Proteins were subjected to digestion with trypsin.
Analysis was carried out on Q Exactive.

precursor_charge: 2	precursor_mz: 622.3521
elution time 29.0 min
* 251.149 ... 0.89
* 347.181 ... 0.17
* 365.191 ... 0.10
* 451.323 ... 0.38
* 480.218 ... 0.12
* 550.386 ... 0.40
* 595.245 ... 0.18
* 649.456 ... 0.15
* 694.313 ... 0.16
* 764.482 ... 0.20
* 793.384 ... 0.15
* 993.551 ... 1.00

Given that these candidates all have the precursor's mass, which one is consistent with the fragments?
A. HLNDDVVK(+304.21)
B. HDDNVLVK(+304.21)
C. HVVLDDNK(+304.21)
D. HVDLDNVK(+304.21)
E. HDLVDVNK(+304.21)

HLNDDVVK(+304.21), labeled A. For the b and y ions, the match counts are 11 for A, 4 for B, 2 for C, 4 for D and 2 for E.

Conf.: 0.99
Assignments:
mz,ion
251.149,b2
347.181,b3-H2O
365.191,b3
451.323,y1
480.218,b4
550.386,y2
595.245,b5
649.456,y3
694.313,b6
764.482,y4
793.384,b7
993.551,y6